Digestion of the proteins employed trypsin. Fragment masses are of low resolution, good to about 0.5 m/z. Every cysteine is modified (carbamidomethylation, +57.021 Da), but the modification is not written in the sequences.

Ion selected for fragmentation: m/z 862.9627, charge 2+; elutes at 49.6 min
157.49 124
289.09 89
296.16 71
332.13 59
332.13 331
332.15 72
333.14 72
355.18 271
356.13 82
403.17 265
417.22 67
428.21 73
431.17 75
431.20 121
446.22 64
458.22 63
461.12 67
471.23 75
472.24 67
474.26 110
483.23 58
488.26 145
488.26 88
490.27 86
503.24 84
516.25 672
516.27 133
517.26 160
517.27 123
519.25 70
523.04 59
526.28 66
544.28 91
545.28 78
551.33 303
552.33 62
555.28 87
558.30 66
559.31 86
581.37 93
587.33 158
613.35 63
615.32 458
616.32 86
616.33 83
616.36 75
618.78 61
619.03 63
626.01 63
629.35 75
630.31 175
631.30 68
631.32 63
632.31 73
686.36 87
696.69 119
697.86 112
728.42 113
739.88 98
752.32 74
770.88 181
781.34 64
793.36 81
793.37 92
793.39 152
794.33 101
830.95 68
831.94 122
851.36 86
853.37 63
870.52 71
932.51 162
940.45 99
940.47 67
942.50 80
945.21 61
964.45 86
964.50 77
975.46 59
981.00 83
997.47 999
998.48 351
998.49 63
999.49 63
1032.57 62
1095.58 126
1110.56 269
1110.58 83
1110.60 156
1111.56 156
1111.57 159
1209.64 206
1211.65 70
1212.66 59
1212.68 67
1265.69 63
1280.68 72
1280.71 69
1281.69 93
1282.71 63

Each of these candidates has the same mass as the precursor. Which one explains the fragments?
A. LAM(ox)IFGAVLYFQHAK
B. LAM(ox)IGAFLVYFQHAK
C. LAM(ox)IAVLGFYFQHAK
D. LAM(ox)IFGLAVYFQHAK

Option C.

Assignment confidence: 0.99
Interpreted peaks: 997.47 [y8] | 516.25 [b5] | 615.32 [b6] | 998.48 [y8 isotope] | 332.13 [b3] | 355.18 [y3] | 1110.56 [y9] | 1209.64 [y10] | 770.88 [y13++] | 630.31 [y5] | 932.51 [b9] | 587.33 [a6] | 793.39 [y6] | 488.26 [a5] | 1095.58 [b10] | 728.42 [b7] | 794.33 [y6 isotope] | 940.45 [y7] | 616.32 [b6 isotope] | 356.13 [y3 isotope] | 1280.68 [y11] | 631.30 [y5 isotope] | 417.22 [a4] | 613.35 [y5-NH3] | 483.23 [y4]